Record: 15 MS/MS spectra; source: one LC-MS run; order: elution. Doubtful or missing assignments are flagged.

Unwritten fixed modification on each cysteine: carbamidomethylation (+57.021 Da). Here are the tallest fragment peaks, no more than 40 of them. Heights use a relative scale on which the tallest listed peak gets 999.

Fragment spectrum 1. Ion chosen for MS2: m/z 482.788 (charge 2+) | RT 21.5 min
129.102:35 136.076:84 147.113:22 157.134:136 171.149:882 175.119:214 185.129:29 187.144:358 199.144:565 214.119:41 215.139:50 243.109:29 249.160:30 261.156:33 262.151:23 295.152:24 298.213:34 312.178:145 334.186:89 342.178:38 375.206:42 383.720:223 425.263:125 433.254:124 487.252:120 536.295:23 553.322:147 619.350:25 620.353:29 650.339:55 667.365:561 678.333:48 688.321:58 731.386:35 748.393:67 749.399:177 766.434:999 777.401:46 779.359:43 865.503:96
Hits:
  VVVNQLHR | confident, 99%
Molecular formula: C42H73N15O11 | Source protein: DNA-directed RNA polymerase subunit beta (rpoB, A0AA86AJL6) | Species: Sulfurospirillum multivorans
Ion assignments: a(2) 171.149 | y(1) 175.119 | b(2) 199.144 | int(VN) 214.119 | int(NQ) 243.109 | y(2)-NH3 295.152 | b(3) 298.213 | y(2) 312.178 | y(5)(2+) 334.186 | int(VNQ) 342.178 | y(6)-NH3(2+) 375.206 | y(6)(2+) 383.720 | y(3) 425.263 | y(7)(2+) 433.254 | y(4)-NH3 536.295 | y(4) 553.322 | y(5)-NH3 650.339 | y(5) 667.365 | y(6)-NH3 749.399 | y(6) 766.434 | y(7) 865.503

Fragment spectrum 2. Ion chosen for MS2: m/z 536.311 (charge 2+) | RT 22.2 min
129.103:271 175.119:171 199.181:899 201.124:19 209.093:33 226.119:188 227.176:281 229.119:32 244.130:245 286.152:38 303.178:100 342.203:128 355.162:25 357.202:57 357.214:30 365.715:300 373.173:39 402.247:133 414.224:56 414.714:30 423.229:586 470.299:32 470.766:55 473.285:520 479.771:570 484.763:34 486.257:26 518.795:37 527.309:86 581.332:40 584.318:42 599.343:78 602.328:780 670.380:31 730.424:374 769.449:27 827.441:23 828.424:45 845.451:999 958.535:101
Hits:
  LLDKEAVQR | confident, 99%
Molecular formula: C46H82N14O15
Ion assignments: y(1) 175.119 | a(2) 199.181 | int(LD-CO) 201.124 | b(2) 227.176 | int(LD) 229.119 | int(DK) 244.130 | y(2)-NH3 286.152 | y(2) 303.178 | b(3) 342.203 | int(DKE-H2O) 355.162 | y(6)-NH3(2+) 357.202 | int(LDK) 357.214 | y(6)(2+) 365.715 | int(DKE) 373.173 | y(3) 402.247 | y(7)-H2O(2+) 414.224 | y(7)-NH3(2+) 414.714 | y(7)(2+) 423.229 | b(4) 470.299 | y(8)-H2O(2+) 470.766 | y(4) 473.285 | y(8)(2+) 479.771 | int(LDKE) 486.257 | p-H2O(2+) 527.309 | b(5)-H2O 581.332 | y(5)-H2O 584.318 | b(5) 599.343 | y(5) 602.328 | b(6) 670.380 | y(6) 730.424 | b(7) 769.449 | y(7)-H2O 827.441 | y(7)-NH3 828.424 | y(7) 845.451 | y(8) 958.535

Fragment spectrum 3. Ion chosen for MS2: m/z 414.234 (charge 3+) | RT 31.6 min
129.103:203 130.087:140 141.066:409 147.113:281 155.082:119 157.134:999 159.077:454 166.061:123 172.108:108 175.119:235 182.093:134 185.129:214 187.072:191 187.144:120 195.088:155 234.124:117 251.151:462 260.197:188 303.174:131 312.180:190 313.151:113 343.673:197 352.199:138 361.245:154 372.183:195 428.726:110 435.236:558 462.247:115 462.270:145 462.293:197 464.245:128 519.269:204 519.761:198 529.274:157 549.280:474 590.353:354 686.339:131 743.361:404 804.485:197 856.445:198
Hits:
  GELHTIGATTLK | confident, 99%
Molecular formula: C54H93N15O18
Ion assignments: y(1)-H2O 129.103 | y(1)-NH3 130.087 | y(1) 147.113 | a(2) 159.077 | b(2) 187.072 | y(2) 260.197 | int(LHT) 352.199 | y(3) 361.245 | y(9)-H2O(2+) 462.270 | y(4) 462.293 | y(6) 590.353 | y(8) 804.485
Apparently also in the isolation window: ALQALGHNPYR (3+), giving y(1) 175.119 | b(2) 185.129 | y(3) 435.236 | y(4) 549.280 | y(5) 686.339 | y(6) 743.361 | y(7) 856.445

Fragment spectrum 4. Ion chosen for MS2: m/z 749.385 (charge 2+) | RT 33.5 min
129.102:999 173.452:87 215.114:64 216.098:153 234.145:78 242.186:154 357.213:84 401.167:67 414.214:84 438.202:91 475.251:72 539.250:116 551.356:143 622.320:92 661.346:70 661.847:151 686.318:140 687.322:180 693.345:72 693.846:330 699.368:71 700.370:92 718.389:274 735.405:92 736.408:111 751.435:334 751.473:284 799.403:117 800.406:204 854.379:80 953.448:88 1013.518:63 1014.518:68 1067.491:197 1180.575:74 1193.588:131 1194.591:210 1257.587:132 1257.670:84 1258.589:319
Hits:
  IKDENVIFTGM(ox)SK | probable, 90%
Molecular formula: C65H108N16O22S | Source protein: Large ribosomal subunit protein uL15 (rplO, A0AA86AQG8) | Species: Sulfurospirillum multivorans
Ion assignments: y(1)-H2O 129.102 | y(2) 234.145 | b(2) 242.186 | b(3) 357.213 | y(4) 438.202 | y(5)-CH4SO 475.251 | y(5) 539.250 | y(6)-CH4SO 622.320 | y(6) 686.318 | b(6) 699.368 | y(7)-CH4SO 735.405 | y(7) 799.403

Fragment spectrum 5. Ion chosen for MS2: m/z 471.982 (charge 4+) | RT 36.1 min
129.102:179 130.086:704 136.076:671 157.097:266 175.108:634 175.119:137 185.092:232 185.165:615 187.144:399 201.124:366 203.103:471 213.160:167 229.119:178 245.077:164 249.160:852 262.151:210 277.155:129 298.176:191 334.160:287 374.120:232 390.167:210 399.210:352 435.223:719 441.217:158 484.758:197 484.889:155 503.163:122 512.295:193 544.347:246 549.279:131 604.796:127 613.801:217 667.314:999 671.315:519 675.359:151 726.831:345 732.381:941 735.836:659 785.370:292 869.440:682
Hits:
  TTIVEDEEVHGYIHSR | confident, 99%
Molecular formula: C81H125N23O29 | Source protein: Fumarate reductase flavoprotein subunit (frdA, A0AA86AJI6) | Species: Sulfurospirillum multivorans
Ion assignments: immonium Y 136.076 | a(2) 175.108 | y(1) 175.119 | b(2)-H2O 185.092 | int(IV-CO) 185.165 | int(VE-CO) 201.124 | b(2) 203.103 | int(IV) 213.160 | int(VE) 229.119 | int(ED) 245.077 | int(YI-CO) 249.160 | y(2) 262.151 | int(YI) 277.155 | b(3)-H2O 298.176 | int(EDE) 374.120 | y(3) 399.210 | y(7)(2+) 435.223 | y(8)(2+) 484.758 | int(EDEE) 503.163 | y(4) 512.295 | y(9)(2+) 549.279 | y(10)-H2O(2+) 604.796 | y(10)(2+) 613.801 | y(11)(2+) 671.315 | y(5) 675.359 | y(12)-H2O(2+) 726.831 | y(6) 732.381 | y(12)(2+) 735.836 | y(13)(2+) 785.370 | y(7) 869.440

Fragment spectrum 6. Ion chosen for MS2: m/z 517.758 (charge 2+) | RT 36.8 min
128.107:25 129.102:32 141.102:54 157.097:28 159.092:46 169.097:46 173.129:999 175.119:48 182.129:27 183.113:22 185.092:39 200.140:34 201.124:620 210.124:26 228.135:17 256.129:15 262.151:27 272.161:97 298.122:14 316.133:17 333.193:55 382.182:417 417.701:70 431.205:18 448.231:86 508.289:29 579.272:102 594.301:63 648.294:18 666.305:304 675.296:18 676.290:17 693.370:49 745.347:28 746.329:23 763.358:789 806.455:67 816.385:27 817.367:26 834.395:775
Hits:
  TVAPSMWSR | confident, 99%
Molecular formula: C45H71N13O13S | Source protein: N-terminal methylation protein (SMUL_2236, A0AA86ANE3) | Species: Sulfurospirillum multivorans
Ion assignments: int(AP-CO) 141.102 | int(PS-CO) 157.097 | immonium W 159.092 | int(AP) 169.097 | a(2) 173.129 | y(1) 175.119 | b(2)-H2O 183.113 | int(PS) 185.092 | b(2) 201.124 | int(APS) 256.129 | y(2) 262.151 | b(3) 272.161 | int(PSM-H2O) 298.122 | int(PSM) 316.133 | y(6)(2+) 382.182 | y(7)(2+) 417.701 | y(3)-NH3 431.205 | y(3) 448.231 | y(4) 579.272 | y(5)-H2O 648.294 | y(5) 666.305 | y(6)-H2O 745.347 | y(6)-NH3 746.329 | y(6) 763.358 | y(7)-H2O 816.385 | y(7)-NH3 817.367 | y(7) 834.395

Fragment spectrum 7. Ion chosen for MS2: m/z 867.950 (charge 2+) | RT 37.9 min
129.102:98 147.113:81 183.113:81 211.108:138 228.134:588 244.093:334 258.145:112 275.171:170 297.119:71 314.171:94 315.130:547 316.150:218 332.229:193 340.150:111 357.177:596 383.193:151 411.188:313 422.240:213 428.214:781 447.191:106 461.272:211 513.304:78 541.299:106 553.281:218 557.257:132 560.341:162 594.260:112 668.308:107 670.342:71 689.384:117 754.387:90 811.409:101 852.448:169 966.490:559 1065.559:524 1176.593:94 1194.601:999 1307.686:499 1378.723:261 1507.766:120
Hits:
  INEAIEVNYEVEGKK | confident, 99%
Molecular formula: C76H123N19O27 | Source protein: ATP synthase subunit beta (atpD, A0AA86AK08) | Species: Sulfurospirillum multivorans
Ion assignments: y(1)-H2O 129.102 | y(1) 147.113 | b(2)-NH3 211.108 | b(2) 228.134 | int(NE) 244.093 | int(NEA-H2O) 297.119 | int(EAI) 314.171 | int(NEA) 315.130 | y(3) 332.229 | b(3)-NH3 340.150 | b(3) 357.177 | b(4)-NH3 411.188 | b(4) 428.214 | y(4) 461.272 | a(5) 513.304 | b(5) 541.299 | y(5) 560.341 | b(6) 670.342 | y(6) 689.384 | y(13)(2+) 754.387 | y(14)(2+) 811.409 | y(7) 852.448 | y(8) 966.490 | y(9) 1065.559 | y(10)-H2O 1176.593 | y(10) 1194.601 | y(11) 1307.686 | y(12) 1378.723 | y(13) 1507.766

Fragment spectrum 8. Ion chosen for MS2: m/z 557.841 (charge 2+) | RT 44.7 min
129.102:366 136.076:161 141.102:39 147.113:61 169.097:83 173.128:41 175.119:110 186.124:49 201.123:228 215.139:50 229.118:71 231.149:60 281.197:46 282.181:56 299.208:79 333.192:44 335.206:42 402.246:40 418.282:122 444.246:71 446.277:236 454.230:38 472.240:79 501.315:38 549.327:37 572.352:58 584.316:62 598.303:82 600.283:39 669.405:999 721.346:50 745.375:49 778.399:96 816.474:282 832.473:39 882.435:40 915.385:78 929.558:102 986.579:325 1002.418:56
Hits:
  KGLFPAVGAVR | confident, 99%
Molecular formula: C52H87N15O12 | Source protein: D-lactate dehydrogenase (cytochrome) (SMUL_0787, A0AA86DYV9) | Species: Sulfurospirillum multivorans
Ion assignments: b(2)-NH3 169.097 | y(1) 175.119 | b(2) 186.124 | b(3)-H2O 281.197 | b(3)-NH3 282.181 | b(3) 299.208 | y(7)(2+) 335.206 | y(4) 402.246 | a(4) 418.282 | b(4) 446.277 | y(5) 501.315 | p-NH3(2+) 549.327 | y(6) 572.352 | y(7) 669.405 | y(8) 816.474 | y(9) 929.558 | y(10) 986.579

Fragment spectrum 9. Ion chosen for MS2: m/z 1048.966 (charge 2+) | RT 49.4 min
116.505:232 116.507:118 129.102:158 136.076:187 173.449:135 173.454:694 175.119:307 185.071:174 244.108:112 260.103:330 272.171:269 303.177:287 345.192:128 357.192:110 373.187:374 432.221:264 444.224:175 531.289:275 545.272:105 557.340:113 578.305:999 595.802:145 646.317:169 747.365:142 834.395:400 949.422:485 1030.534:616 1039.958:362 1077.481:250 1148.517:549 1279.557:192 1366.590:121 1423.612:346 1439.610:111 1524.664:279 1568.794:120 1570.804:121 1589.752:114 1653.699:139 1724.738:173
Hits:
  W(ox)GLAETGSMAQDSTDVEQR | confident, 99%
Molecular formula: C85H133N25O35S | Source protein: YkgG-like protein (SMUL_1317, A0AA86DXW8) | Species: Sulfurospirillum multivorans
Ion assignments: y(1) 175.119 | b(2) 260.103 | y(2) 303.177 | a(3) 345.192 | b(3) 373.187 | y(3) 432.221 | b(4) 444.224 | y(4) 531.289 | y(5) 646.317 | y(6) 747.365 | y(7) 834.395 | p-H2O(2+) 1039.958 | y(9) 1077.481 | y(11) 1279.557 | y(12) 1366.590 | y(13) 1423.612 | y(14) 1524.664 | y(15) 1653.699 | y(16) 1724.738

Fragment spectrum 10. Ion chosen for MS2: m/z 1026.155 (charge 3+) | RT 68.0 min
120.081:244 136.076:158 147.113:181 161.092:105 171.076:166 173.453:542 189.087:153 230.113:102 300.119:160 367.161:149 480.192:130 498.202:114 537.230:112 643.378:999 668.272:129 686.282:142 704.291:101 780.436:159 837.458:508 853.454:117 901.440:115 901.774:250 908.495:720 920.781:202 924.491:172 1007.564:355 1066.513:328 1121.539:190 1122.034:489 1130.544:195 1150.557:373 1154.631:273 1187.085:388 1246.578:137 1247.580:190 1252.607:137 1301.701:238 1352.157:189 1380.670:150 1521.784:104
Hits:
  STEGPTMLQDNH(ox)IDGYFFVAGHPTANIK | confident, 99%
Molecular formula: C136H202N36O44S
Ion assignments: immonium F 120.081 | immonium Y 136.076 | y(1) 147.113 | a(2) 161.092 | b(2)-H2O 171.076 | b(2) 189.087 | b(3)-H2O 300.119 | y(6) 643.378 | b(7)-H2O 686.282 | b(7) 704.291 | y(7) 780.436 | y(8) 837.458 | y(9) 908.495 | y(10) 1007.564 | y(19)(2+) 1066.513 | y(20)-H2O(2+) 1121.539 | y(20)-NH3(2+) 1122.034 | y(20)(2+) 1130.544 | y(11) 1154.631 | y(21)(2+) 1187.085 | y(22)(2+) 1252.607 | y(12) 1301.701 | y(14) 1521.784

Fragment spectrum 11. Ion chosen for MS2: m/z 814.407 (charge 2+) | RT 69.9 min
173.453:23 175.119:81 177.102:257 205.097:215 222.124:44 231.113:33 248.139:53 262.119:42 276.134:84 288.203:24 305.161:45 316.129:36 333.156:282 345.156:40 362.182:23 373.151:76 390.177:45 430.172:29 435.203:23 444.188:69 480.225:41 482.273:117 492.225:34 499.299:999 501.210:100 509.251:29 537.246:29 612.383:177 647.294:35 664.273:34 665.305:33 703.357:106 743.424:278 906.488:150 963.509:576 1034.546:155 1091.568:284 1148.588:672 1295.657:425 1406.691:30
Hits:
  GFQFGGAGYMIPNIR | confident, 99%
Molecular formula: C75H110N20O19S | Source protein: Aldehyde oxidoreductase (SMUL_2101, A0AA86AMD8) | Species: Sulfurospirillum multivorans
Ion assignments: y(1) 175.119 | a(2) 177.102 | b(2) 205.097 | int(FQ-CO) 248.139 | int(FGG) 262.119 | int(FQ) 276.134 | y(2) 288.203 | a(3) 305.161 | b(3)-NH3 316.129 | b(3) 333.156 | int(QFGG) 390.177 | b(4) 480.225 | y(4)-NH3 482.273 | y(4) 499.299 | a(5) 509.251 | b(5) 537.246 | y(5) 612.383 | b(7)-H2O 647.294 | b(7) 665.305 | y(6) 743.424 | y(7) 906.488 | y(8) 963.509 | y(9) 1034.546 | y(10) 1091.568 | y(11) 1148.588 | y(12) 1295.657 | y(13)-NH3 1406.691

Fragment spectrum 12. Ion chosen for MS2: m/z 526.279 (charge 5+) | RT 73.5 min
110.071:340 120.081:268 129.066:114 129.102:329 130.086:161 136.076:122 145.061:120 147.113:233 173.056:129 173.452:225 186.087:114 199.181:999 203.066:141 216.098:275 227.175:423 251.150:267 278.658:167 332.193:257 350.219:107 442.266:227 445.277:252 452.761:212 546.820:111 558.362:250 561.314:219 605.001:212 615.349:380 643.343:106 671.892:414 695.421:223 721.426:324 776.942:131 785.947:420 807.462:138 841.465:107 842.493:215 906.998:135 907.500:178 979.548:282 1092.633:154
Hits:
  LITNNGSDGGQEVLHLHFHLLGGAK | confident, 99%
Molecular formula: C116H183N35O35 | Source protein: HIT-family protein (SMUL_0793, A0AA86AK73) | Species: Sulfurospirillum multivorans
Ion assignments: immonium H 110.071 | immonium F 120.081 | int(GA) 129.066 | y(1)-H2O 129.102 | y(1)-NH3 130.086 | int(GS) 145.061 | y(1) 147.113 | int(DG) 173.056 | int(GQ) 186.087 | a(2) 199.181 | int(SD) 203.066 | int(TN) 216.098 | b(2) 227.175 | int(LH) 251.150 | y(4) 332.193 | int(VLH) 350.219 | b(4) 442.266 | y(5) 445.277 | y(10)(2+) 546.820 | y(6) 558.362 | y(17)(3+) 605.001 | y(11)(2+) 615.349 | y(18)(3+) 643.343 | y(12)(2+) 671.892 | y(7) 695.421 | y(13)(2+) 721.426 | y(14)-H2O(2+) 776.942 | y(14)(2+) 785.947 | y(15)-NH3(2+) 841.465 | y(8) 842.493 | y(17)(2+) 906.998 | y(17)(2+)+i 907.500 | y(9) 979.548 | y(10) 1092.633

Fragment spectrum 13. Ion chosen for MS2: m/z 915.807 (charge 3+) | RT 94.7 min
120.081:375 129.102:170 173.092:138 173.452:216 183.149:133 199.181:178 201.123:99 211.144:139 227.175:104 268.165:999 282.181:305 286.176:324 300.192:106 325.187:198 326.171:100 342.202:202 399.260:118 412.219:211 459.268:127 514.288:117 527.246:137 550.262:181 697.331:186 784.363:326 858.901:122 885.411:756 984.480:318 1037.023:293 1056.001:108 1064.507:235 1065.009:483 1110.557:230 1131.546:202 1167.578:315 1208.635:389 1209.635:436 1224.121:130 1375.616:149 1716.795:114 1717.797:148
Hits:
  VSLLNFGADDYLTKPFSFEELLAR | possible, 60%
Ion assignments: immonium F 120.081 | b(3)-H2O 282.181 | b(3) 300.192 | b(19)-NH3(2+) 1064.507 | b(19)-NH3(2+)+i 1065.009 | y(10) 1208.635 | y(10)+i 1209.635

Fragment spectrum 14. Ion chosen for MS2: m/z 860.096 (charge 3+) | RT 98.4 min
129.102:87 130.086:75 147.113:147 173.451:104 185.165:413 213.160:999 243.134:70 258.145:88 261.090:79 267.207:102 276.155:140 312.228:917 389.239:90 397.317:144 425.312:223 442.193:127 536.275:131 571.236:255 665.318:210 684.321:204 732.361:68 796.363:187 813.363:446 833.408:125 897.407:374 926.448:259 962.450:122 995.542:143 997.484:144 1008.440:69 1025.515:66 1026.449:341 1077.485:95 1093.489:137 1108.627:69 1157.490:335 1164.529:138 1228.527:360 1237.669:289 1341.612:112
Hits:
  VLVIPTNEELEIAMETMEM(ox)IEK | confident, 99%
Molecular formula: C111H188N24O39S3 | Source protein: Acetate kinase (ackA, A0AA86ALM5) | Species: Sulfurospirillum multivorans
Ion assignments: y(1)-H2O 129.102 | y(1)-NH3 130.086 | y(1) 147.113 | a(2) 185.165 | b(2) 213.160 | int(EL) 243.134 | y(2)-H2O 258.145 | int(ME) 261.090 | y(2) 276.155 | b(3) 312.228 | y(3) 389.239 | a(4) 397.317 | b(4) 425.312 | int(PTNE) 442.193 | y(4) 536.275 | int(PTNEE) 571.236 | y(5) 665.318 | int(PTNEEL) 684.321 | y(6)-CH4SO 732.361 | y(6) 796.363 | y(7)-CH4SO 833.408 | y(7) 897.407 | y(8)-CH4SO 962.450 | b(9) 995.542 | y(8)-H2O 1008.440 | y(8) 1026.449 | y(18)(2+) 1077.485 | y(9)-CH4SO 1093.489 | b(10) 1108.627 | y(9) 1157.490 | y(10)-CH4SO 1164.529 | y(10) 1228.527 | b(11) 1237.669 | y(11) 1341.612

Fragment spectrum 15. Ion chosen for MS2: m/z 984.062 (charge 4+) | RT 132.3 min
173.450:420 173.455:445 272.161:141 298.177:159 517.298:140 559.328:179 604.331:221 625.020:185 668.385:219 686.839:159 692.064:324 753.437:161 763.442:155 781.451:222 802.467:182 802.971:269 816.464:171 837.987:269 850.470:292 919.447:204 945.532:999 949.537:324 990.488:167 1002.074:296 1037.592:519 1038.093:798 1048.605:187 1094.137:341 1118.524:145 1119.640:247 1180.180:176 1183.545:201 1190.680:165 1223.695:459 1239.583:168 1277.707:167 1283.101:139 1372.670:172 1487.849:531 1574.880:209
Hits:
  EQGIRPSRPLSIAVVASQIAITASPISAAVVFVSGALEK | probable, 90%
Molecular formula: C176H298N48O53 | Source protein: C4-dicarboxylate transporter DcuA (dcuA, A0AA86ANN6) | Species: Sulfurospirillum multivorans
Ion assignments: int(SIA) 272.161 | int(PLS) 298.177 | y(5) 517.298 | y(6) 604.331 | b(19)(3+) 668.385 | b(20)(3+) 692.064 | b(22)(3+) 763.442 | b(15)(2+) 802.467 | b(15)(2+)+i 802.971 | b(16)(2+) 837.987 | y(8) 850.470 | b(18)(2+) 945.532 | y(9) 949.537 | b(19)(2+) 1002.074 | b(20)(2+) 1037.592 | b(20)(2+)+i 1038.093 | y(10) 1048.605 | b(21)(2+) 1094.137 | y(11) 1119.640 | b(23)(2+) 1180.180 | y(12) 1190.680 | b(24)(2+) 1223.695 | y(13) 1277.707 | y(15) 1487.849 | y(16) 1574.880

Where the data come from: The study covers Sulfurospirillum multivorans and Sulfurospirillum cavolei NBRC 109482. Sample conditions: material: cells; extract: crude extract, short SDS gel cleanup. Peptides were generated by digestion with trypsin. Fragmentation by HCD; spectra measured on Orbitrap Fusion.